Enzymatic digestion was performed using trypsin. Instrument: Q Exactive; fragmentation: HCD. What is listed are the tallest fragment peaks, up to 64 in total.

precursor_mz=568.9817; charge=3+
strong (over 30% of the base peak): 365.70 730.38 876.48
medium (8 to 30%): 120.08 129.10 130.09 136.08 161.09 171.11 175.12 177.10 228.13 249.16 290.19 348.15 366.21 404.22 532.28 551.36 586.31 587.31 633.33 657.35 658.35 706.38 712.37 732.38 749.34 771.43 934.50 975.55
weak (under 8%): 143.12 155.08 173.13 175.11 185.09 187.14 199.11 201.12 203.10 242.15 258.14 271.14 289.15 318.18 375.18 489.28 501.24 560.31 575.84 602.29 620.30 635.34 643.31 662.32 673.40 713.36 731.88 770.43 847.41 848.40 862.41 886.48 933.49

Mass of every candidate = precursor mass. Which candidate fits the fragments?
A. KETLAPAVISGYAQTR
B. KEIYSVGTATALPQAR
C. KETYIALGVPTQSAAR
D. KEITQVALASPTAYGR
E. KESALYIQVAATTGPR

C
Count the b and y ions that match: 3 for A, 3 for B, 12 for C, 3 for D and 3 for E.

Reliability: very high
Identified fragments:
  730.38 y7
  876.48 b8
  365.70 y7²⁺
  136.08 imm. Y
  706.38 b6
  633.33 y6
  532.28 y5
  171.11 internal LG
  175.12 y1
  975.55 b9
  712.37 y7-H2O
  404.22 y4
  635.34 b5
  143.12 internal LG-CO
  242.15 internal ALG
  886.48 y9
  199.11 internal PT
  713.36 y7-NH3
  258.14 b2